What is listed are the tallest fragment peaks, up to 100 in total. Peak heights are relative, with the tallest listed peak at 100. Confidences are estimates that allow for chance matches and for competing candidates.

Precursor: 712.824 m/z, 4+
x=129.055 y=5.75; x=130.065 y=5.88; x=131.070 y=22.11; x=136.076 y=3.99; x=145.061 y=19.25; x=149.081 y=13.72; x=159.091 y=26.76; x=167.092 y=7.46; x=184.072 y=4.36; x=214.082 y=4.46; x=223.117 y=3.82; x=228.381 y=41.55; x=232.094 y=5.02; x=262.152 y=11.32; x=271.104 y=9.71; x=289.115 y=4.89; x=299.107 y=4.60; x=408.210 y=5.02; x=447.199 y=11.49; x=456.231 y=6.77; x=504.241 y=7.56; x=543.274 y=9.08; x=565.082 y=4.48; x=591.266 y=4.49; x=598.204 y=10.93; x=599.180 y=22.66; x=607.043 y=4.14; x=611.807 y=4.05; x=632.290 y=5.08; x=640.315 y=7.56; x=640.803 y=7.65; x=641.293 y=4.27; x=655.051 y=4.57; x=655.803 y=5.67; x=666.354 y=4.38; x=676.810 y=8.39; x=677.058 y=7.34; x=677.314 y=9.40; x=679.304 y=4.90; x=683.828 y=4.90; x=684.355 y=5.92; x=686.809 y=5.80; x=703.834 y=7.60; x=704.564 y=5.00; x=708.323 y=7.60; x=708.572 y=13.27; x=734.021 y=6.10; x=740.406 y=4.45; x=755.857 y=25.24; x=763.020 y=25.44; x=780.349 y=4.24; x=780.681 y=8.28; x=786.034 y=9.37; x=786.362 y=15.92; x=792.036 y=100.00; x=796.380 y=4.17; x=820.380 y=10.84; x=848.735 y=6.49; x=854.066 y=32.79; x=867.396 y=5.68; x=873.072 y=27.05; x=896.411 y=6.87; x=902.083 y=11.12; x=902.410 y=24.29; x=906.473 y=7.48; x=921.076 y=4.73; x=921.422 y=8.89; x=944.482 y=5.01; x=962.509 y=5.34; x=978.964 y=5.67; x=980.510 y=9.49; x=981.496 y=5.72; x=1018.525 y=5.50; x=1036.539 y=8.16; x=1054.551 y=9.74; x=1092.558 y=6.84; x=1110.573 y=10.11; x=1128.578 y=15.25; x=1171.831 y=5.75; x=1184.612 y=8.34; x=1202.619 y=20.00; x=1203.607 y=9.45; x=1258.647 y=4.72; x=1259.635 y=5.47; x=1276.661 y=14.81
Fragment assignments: y2 (262.152), y5 (684.355), y10++ (543.274), y11++ (611.807), y11+++ (408.210), y12++ (640.315), y13++ (683.828), y13+++ (456.231), y15++ (755.857), y15+++ (504.241), y16++ (820.380), y19++ (978.964), y21+++ (734.021), y22+++ (763.020), y23+++ (792.036), y24+++ (854.066), y25+++ (873.072), y25++++ (655.051), y26+++ (902.083), y26++++ (676.810), y27+++ (921.076), b2 (145.061), b3 (232.094), b4 (289.115), y5-H2O (666.354), y9-H2O (980.510), y9-NH3 (981.496), y14-NH3++ (703.834), b3-H2O (214.082), b4-H2O (271.104), parent-H2O++++ (708.323), parent-NH3++++ (708.572), imm. Y (136.076), imm. W (159.091), y26++++ M+1 (677.058), y26++++ M+2 (677.314), y26+++ M+1 (902.410)
Candidate: SGSGWSSSRGPYESGSGHSSGLGHRESR
Est. probability: 99%
PTMs: none; Calculated monoisotopic mass: 2847.2669 Da; Explained intensity: 54%; Bond coverage: 16 of 27; Neutral mass: 2847.267 Da

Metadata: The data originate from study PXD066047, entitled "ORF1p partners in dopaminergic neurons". The study's record names Homo sapiens and Mus musculus. The study identifies protein partners of endogenous LINE-1 ORF1p in differentiated dopaminergic neurons (human LUHMES and mouse MN9D) by immunoprecipitation with ORF1p antibodies versus rabbit IgG control, followed by quantitative LC-MS/MS. Recorded for this sample: material: differentiated dopaminergic neurons. The proteins were cleaved with trypsin. How were the spectra acquired? On Orbitrap Exploris 480, using HCD.